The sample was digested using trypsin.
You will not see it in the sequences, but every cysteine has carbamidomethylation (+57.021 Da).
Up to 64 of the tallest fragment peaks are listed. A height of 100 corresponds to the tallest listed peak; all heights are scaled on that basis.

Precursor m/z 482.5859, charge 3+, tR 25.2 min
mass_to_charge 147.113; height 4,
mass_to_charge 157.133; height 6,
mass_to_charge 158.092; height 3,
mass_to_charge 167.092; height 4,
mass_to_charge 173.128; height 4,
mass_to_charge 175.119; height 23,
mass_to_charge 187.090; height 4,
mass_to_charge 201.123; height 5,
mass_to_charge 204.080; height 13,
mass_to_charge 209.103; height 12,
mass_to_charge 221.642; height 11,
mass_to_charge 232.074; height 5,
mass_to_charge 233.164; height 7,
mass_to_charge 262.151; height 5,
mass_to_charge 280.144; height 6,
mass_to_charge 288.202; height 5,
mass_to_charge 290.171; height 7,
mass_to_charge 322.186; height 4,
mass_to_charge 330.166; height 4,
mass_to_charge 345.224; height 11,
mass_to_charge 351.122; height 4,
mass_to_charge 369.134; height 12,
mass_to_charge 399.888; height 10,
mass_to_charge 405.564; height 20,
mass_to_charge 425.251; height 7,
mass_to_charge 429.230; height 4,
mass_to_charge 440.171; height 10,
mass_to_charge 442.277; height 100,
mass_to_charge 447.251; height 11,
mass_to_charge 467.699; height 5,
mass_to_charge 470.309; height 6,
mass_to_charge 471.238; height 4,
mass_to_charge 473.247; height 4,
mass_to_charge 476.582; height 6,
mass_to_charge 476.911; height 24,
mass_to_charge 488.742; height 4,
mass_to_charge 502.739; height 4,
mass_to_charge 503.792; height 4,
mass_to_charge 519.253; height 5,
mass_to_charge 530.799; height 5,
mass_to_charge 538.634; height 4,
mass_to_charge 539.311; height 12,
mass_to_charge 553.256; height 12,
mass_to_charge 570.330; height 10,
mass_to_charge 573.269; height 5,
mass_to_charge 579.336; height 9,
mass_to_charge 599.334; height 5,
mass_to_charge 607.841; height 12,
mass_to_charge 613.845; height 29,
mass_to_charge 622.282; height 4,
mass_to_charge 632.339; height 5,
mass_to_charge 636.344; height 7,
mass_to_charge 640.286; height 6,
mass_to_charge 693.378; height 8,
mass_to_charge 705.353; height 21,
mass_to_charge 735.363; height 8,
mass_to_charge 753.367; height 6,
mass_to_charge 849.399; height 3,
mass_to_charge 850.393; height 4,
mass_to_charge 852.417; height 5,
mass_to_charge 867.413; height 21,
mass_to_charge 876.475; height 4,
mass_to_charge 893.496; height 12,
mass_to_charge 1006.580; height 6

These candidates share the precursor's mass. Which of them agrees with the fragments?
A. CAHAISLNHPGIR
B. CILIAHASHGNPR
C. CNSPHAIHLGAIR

CAHAISLNHPGIR, choice A.

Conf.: 99%
Assignments: {"175.12": "y1", "288.20": "y2", "345.22": "y3", "442.28": "y4", "221.64": "y4^2+", "579.34": "y5", "290.17": "y5^2+", "693.38": "y6", "893.50": "y8", "447.25": "y8^2+", "1006.58": "y9", "503.79": "y9^2+", "539.31": "y10^2+", "607.84": "y11^2+", "405.56": "y11^3+", "232.07": "b2", "369.13": "b3", "440.17": "b4", "553.26": "b5", "640.29": "b6", "753.37": "b7", "867.41": "b8", "502.74": "b9^2+", "158.09": "y1-17", "425.25": "y4-17", "876.48": "y8-17", "530.80": "y10-17^2+", "599.33": "y11-17^2+", "351.12": "b3-18", "622.28": "b6-18", "735.36": "b7-18", "849.40": "b8-18", "850.39": "b8-17", "204.08": "a2", "476.58": "p-18^3+", "476.91": "p-17^3+", "173.13": "internal-IS-28", "201.12": "internal-IS", "209.10": "internal-AH", "322.19": "internal-HAI"}